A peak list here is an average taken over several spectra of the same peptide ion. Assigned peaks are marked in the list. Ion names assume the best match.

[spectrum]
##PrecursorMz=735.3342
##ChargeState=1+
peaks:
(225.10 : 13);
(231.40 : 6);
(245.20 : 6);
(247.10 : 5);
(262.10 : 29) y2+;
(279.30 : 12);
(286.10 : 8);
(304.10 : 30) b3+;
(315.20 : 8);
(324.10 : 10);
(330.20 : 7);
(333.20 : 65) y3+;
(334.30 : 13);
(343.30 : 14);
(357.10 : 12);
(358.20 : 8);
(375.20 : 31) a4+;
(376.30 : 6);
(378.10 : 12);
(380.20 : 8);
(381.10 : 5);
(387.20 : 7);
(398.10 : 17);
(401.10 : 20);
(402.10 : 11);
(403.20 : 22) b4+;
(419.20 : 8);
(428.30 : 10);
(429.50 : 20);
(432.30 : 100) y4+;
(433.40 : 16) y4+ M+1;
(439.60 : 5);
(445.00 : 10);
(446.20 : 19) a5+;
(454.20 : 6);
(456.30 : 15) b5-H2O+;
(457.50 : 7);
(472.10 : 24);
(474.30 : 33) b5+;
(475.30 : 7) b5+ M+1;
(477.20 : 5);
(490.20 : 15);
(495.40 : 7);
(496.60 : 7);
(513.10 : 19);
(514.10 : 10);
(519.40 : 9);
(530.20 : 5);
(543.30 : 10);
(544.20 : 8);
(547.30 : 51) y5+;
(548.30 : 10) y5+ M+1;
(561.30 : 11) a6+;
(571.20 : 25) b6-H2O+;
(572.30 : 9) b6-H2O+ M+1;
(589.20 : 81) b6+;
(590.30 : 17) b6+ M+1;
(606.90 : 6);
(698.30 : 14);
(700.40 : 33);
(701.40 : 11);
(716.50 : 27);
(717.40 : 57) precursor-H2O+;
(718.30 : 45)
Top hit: GMDVADK
P(correct): 99%
Also possible: none close
Mods: none
Formula: C29H50N8O12S
Monoisotopic mass: 734.3269 Da
Bond coverage: 5 of 6
Protein's organism: Escherichia coli

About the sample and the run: The material is from Escherichia coli. Acquired with CID fragmentation. Fragment tolerance: 0.5 m/z.